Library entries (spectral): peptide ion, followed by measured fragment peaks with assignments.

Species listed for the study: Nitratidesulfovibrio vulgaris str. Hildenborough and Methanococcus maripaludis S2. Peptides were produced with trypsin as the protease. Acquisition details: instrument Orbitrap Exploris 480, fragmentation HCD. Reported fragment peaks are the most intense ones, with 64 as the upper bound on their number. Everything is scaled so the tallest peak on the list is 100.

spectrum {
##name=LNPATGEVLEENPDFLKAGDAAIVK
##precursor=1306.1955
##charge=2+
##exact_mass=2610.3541
|Product m/z|I(rel)|Annotation|
|---|---|---|
|129.103|4|y1-H2O+|
|145.194|8||
|145.251|4||
|228.135|15|b2+|
|246.182|8|y2+|
|252.135|4|int. PAT-H2O|
|270.145|13|int. PAT|
|325.189|5|b3+|
|359.267|7|y3+|
|396.226|8|b4+|
|430.303|7|y4+|
|456.209|17|int. PATGE|
|480.248|5|b5-NH3+|
|497.276|7|b5+|
|501.342|22|y5+|
|514.265|4||
|537.269|5|b6-NH3+|
|555.279|19|int. PATGEV|
|627.349|6||
|666.314|7|b7-NH3+|
|668.364|9||
|669.326|5||
|673.392|12|y7+|
|683.339|13|b7+|
|744.428|16|y8+|
|764.397|6|b8-H2O+|
|765.379|11|b8-NH3+|
|782.407|22|b8+|
|797.410|8||
|872.530|13|y9+|
|878.469|5|b9-NH3+|
|895.497|11|b9+|
|926.448|7||
|965.525|4||
|985.610|7|y10+|
|986.478|5||
|1024.534|9|b10+|
|1040.496|11||
|1058.559|7||
|1070.543|5||
|1099.587|5||
|1100.566|5||
|1108.590|7|y21++|
|1109.562|4||
|1127.566|5||
|1132.681|12|y11+|
|1153.578|7|b11+|
|1183.624|8|y23-H2O++|
|1184.115|17|y23-NH3++|
|1192.628|55|y23++|
|1193.129|100|y23++ isotope|
|1198.649|4||
|1249.633|5||
|1250.158|6||
|1250.620|5||
|1267.627|7|b12+|
|1288.656|9||
|1297.187|7|precursor-H2O++|
|1297.686|18|precursor-NH3++|
|1344.757|34|y13+|
|1458.805|16|y14+|
|1587.846|11|y15+|
|1716.894|12|y16+|
|1829.970|10|y17+|
}
Confidence: 99%